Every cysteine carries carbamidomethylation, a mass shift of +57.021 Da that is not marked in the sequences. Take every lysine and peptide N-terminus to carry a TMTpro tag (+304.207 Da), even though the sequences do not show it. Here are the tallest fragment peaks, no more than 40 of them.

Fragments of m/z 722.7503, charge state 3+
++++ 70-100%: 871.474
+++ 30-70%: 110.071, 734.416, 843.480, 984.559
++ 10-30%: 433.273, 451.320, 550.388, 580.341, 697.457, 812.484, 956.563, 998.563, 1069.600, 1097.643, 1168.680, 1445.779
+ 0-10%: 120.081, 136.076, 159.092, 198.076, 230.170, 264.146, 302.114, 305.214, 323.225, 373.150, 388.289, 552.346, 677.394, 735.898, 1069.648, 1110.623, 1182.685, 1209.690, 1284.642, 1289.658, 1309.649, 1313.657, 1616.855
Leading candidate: QFPGHLLAWDFVK [0.99]
Formula: C93[13C]14H158N20[15N]4O23 | Theoretical neutral mass: 2165.2283 Da | Cleavages seen: 12 of 12 | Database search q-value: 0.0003 | Protein's organism: Rattus norvegicus | Residues the ladder does not order: none
Annotated peaks: immonium H at 110.071, immonium F at 120.081, immonium W at 159.092, int(WD) at 302.114, whole tag at 305.214, int(AWD) at 373.150, b(1) at 433.273, y(1) at 451.320, y(2) at 550.388, a(2) at 552.346, b(2) at 580.341, b(3) at 677.394, y(3) at 697.457, b(4) at 734.416, y(4) at 812.484, a(5) at 843.480, b(5) at 871.474, a(6) at 956.563, b(6) at 984.559, y(5) at 998.563, y(6) at 1069.600, a(7) at 1069.648, b(7) at 1097.643, b(8) at 1168.680, y(7) at 1182.685, b(11) at 1616.855

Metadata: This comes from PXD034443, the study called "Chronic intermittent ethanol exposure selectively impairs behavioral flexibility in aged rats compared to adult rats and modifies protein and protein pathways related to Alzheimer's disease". The origin of the sample is Rattus norvegicus. Recorded for this sample: material: hippocampus; time: young adult (8 weeks old at start); tmt mix: ethanol gavage and water gavage rats; fraction: 19. enzyme=trypsin. Run on Q Exactive HF.